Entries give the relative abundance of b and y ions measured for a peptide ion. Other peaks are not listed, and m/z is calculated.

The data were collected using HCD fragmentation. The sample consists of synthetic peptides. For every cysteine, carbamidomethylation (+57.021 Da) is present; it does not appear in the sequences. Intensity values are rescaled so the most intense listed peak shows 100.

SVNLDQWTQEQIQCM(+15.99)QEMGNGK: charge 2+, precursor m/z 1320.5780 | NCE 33
147.113 : 18 = y1
187.108 : 42 = b2
204.134 : 44 = y2
301.151 : 100 = b3
318.177 : 40 = y3
375.199 : 94 = y4
414.235 : 27 = b4
506.239 : 86 = y5
635.282 : 61 = y6
763.340 : 26 = y7
843.400 : 28 = b7

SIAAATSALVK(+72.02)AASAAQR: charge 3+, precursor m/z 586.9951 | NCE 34
175.119 : 37 = y1
201.123 : 50 = b2
272.160 : 35 = b3
303.178 : 11 = y2
343.198 : 14 = b4
374.215 : 22 = y3
414.235 : 4 = b5
437.741 : 11 = y8²⁺
445.252 : 25 = y4
515.282 : 8 = b6
532.284 : 52 = y5
543.314 : 4 = b11²⁺
603.321 : 71 = y6
673.352 : 7 = b8
674.358 : 100 = y7
693.385 : 3 = b15²⁺
786.436 : 6 = b9
874.474 : 71 = y8
885.504 : 9 = b10
973.543 : 32 = y9
1086.627 : 18 = y10
1157.664 : 5 = y11
1244.696 : 9 = y12

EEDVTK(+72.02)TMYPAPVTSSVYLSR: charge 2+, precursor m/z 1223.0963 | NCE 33
175.119 : 18 = y1
374.119 : 10 = b3
375.235 : 6 = y3
538.298 : 6 = y4
574.235 : 6 = b5
912.479 : 7 = y8
1108.600 : 16 = y10
1276.690 : 100 = y12
1439.753 : 22 = y13
1671.841 : 10 = y15

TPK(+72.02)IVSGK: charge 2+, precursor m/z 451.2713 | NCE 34
147.113 : 19 = y1
199.108 : 5 = b2
204.134 : 16 = y2
291.166 : 35 = y3
352.221 : 2 = y6²⁺
378.219 : 1 = b7²⁺
390.235 : 24 = y4
399.224 : 12 = b3
400.747 : 100 = y7²⁺
503.319 : 28 = y5
512.308 : 6 = b4
611.376 : 2 = b5
698.408 : 1 = b6
703.435 : 31 = y6
755.430 : 1 = b7
800.488 : 16 = y7

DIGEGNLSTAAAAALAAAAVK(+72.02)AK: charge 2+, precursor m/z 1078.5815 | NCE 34
147.113 : 15 = y1
218.150 : 20 = y2
229.118 : 26 = b2
286.140 : 23 = b3
415.182 : 15 = b4
418.266 : 97 = y3
517.334 : 58 = y4
586.247 : 23 = b6
588.372 : 54 = y5
659.409 : 51 = y6
699.331 : 54 = b7
730.446 : 63 = y7
786.363 : 9 = b8
801.483 : 71 = y8
887.411 : 4 = b9
914.567 : 52 = y9
958.448 : 5 = b10
985.604 : 73 = y10
1029.485 : 7 = b11
1056.641 : 86 = y11
1100.522 : 4 = b12
1127.678 : 90 = y12
1171.559 : 4 = b13
1198.715 : 88 = y13
1242.596 : 6 = b14
1269.753 : 64 = y14
1370.800 : 66 = y15
1457.832 : 100 = y16
1570.916 : 20 = y17
1684.959 : 7 = y18
1741.981 : 5 = y19

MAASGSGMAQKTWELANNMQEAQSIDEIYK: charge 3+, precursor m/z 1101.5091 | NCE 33
147.113 : 53 = y1
310.176 : 87 = y2
423.260 : 30 = y3
552.303 : 41 = y4
667.330 : 68 = y5
780.414 : 28 = y6
867.446 : 100 = y7
995.504 : 31 = y8
1066.542 : 87 = y9
1195.584 : 65 = y10
1307.587 : 31 = b13
1323.643 : 38 = y11
1454.683 : 24 = y12
1753.806 : 23 = y15

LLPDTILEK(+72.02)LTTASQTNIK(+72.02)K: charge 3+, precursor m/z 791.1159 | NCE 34
147.113 : 29 = y1
227.175 : 56 = b2
347.229 : 80 = y2
460.313 : 21 = y3
540.303 : 35 = b5
574.356 : 32 = y4
582.317 : 8 = y10²⁺
675.404 : 52 = y5
803.462 : 26 = y6
890.494 : 100 = y7
895.513 : 10 = b8
961.531 : 67 = y8
1062.579 : 58 = y9
1095.630 : 14 = b9
1163.627 : 70 = y10
1276.711 : 23 = y11
1476.827 : 11 = y12
1605.869 : 11 = y13

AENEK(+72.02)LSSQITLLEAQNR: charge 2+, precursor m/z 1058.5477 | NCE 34
175.119 : 36 = y1
201.087 : 10 = b2
315.130 : 15 = b3
417.220 : 11 = y3
444.173 : 14 = b4
488.258 : 39 = y4
617.300 : 39 = y5
644.289 : 13 = b5
730.384 : 37 = y6
757.373 : 11 = b6
843.468 : 15 = y7
944.516 : 100 = y8
1057.600 : 31 = y9
1185.659 : 26 = y10
1272.691 : 39 = y11
1359.723 : 100 = y12
1472.807 : 55 = y13
1672.923 : 9 = y14

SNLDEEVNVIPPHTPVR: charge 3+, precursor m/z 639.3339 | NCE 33
175.119 : 11 = y1
186.124 : 5 = y3²⁺
202.082 : 38 = b2
305.177 : 5 = y5²⁺
315.166 : 5 = b3
353.703 : 8 = y6²⁺
371.240 : 4 = y3
402.230 : 35 = y7²⁺
430.193 : 2 = b4
458.772 : 1 = y8²⁺
472.288 : 5 = y4
609.347 : 4 = y5
688.278 : 2 = b6
706.399 : 12 = y6
787.347 : 2 = b7
803.452 : 100 = y7
901.390 : 3 = b8
916.536 : 17 = y8
1000.458 : 2 = b9
1015.605 : 4 = y9
1129.648 : 10 = y10
1228.716 : 2 = y11

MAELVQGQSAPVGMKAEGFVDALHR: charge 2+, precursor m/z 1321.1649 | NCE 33
175.119 : 50 = y1
312.178 : 28 = y2
425.262 : 17 = y3
496.299 : 100 = y4
611.326 : 30 = y5
672.339 : 8 = b6
710.394 : 15 = y6
857.463 : 12 = y7
914.484 : 56 = y8
1043.527 : 31 = y9
1114.564 : 28 = y10

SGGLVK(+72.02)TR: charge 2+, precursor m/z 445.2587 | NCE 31
145.061 : 28 = b2
175.119 : 19 = y1
202.082 : 45 = b3
276.167 : 15 = y2
288.179 : 22 = y4²⁺
315.166 : 37 = b4
344.721 : 8 = y5²⁺
358.203 : 1 = b7²⁺
373.232 : 1 = y6²⁺
401.743 : 3 = y7²⁺
414.235 : 9 = b5
476.283 : 77 = y3
575.351 : 100 = y4
614.351 : 1 = b6
688.435 : 16 = y5
745.457 : 28 = y6
802.478 : 8 = y7

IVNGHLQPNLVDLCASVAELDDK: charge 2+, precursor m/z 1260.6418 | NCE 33
147.113 : 16 = y1
213.160 : 5 = b2
262.140 : 47 = y2
327.203 : 4 = b3
377.167 : 30 = y3
384.224 : 5 = b4
490.251 : 36 = y4
521.283 : 100 = b5
593.341 : 5 = b11²⁺
619.293 : 20 = y5
634.367 : 70 = b6
650.854 : 11 = b12²⁺
690.330 : 54 = y6
762.426 : 79 = b7
789.399 : 16 = y7
876.431 : 25 = y8
947.468 : 17 = y9
973.521 : 13 = b9
1000.504 : 37 = y18²⁺
1086.605 : 16 = b10
1107.499 : 19 = y10
1185.674 : 16 = b11
1220.583 : 19 = y11
1300.701 : 18 = b12
1335.610 : 19 = y12
1413.785 : 8 = b13
1434.678 : 9 = y13
1573.816 : 3 = b14
1758.858 : 27 = y16

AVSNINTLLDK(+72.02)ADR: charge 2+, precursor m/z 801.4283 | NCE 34
171.113 : 22 = b2
175.119 : 100 = y1
258.145 : 13 = b3
561.299 : 20 = y4
676.326 : 11 = y5
789.410 : 22 = y6
902.494 : 9 = y7
1003.542 : 11 = y8
1117.585 : 27 = y9